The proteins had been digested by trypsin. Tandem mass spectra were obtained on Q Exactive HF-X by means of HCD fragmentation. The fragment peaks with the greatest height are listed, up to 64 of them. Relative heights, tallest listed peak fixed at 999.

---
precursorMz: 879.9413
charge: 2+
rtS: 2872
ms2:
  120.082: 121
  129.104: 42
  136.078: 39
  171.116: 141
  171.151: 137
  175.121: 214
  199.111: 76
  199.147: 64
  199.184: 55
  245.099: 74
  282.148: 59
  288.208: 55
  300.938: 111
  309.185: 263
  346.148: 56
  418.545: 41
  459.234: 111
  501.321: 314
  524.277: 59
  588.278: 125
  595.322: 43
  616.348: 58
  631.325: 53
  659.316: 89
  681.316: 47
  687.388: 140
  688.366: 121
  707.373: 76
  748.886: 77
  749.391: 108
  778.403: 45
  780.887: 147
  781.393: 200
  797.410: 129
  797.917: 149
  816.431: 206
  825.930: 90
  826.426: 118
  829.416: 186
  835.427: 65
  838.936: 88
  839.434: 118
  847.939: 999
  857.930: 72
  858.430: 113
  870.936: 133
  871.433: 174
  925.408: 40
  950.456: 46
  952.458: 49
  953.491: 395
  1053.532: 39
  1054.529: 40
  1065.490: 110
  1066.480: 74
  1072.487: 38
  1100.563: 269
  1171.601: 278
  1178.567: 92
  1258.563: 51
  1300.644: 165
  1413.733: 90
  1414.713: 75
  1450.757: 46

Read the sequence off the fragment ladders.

Precursor (2+) at m/z 879.9413: neutral mass 1757.868 Da.

y series, read from the C-terminus, starting from water plus a proton (19.018):
y1 175.121: +156.103 = R
y2 288.208: +113.087 = L/I
y4 501.321: +213.113 = a gap, perhaps G + R, or N + V
y5 616.348: +115.027 = D
y6 687.388: +71.040 = A
y7 816.431: +129.043 = E
y8 953.491: +137.060 = H
y9 1100.563: +147.072 = F
y10 1171.601: +71.038 = A
y11 1300.644: +129.043 = E
y12 1413.733: +113.089 = L/I
Remaining mass between the last y ion and MH+: 345.14 = an unassigned stretch

From a start of one proton (1.007), the b ions read from the N-terminal end:
b2 199.111: +198.104 = a gap, perhaps P + T
b3 346.148: +147.037 = M(+15.99)
b4 459.234: +113.086 = L/I
b5 588.278: +129.044 = E
b6 659.316: +71.038 = A
b(n) 1072.487: +413.171 = an unassigned stretch
b(n) 1258.563: +186.076 = a gap, perhaps W, or A + D, or E + G

These steps get as far as <gap 198.104>M[+15.9949]LEAFHEAD<gap 213.113>LR, leaving the gaps open. I and L are not distinguished.

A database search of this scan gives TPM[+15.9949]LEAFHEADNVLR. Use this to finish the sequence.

TP accounts for the 198.104 gap (calc. 198.100).
NV accounts for the 213.113 gap (calc. 213.111).
The whole peptide comes to 1757.841 Da, against 1757.868 measured.

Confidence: confident, 99%
Peaks accounted for:
y1	175.121
y2	288.208
y4	501.321
y5	616.348
y6	687.388
y7	816.431
y8	953.491
y9	1100.563
y10	1171.601
y11	1300.644
y12	1413.733
y12++	707.373
y13++	780.887
y14++	829.416
b2	199.111
b3	346.148
b4	459.234
b5	588.278
b6	659.316
b9	1072.487
b11	1258.563
y13-CH4SO++	748.886
y14-CH4SO++	797.410
b3-CH4SO	282.148
b5-CH4SO	524.277
a2	171.116
a6	631.325
precursor-CH4SO++	847.939
precursor-H2O++	870.936
precursor-NH3++	871.433
internal-PM[+15.9949]	245.099
imm. F	120.082
y13-CH4SO++ 13C	749.391
y13++ 13C	781.393
y14-CH4SO++ 13C	797.917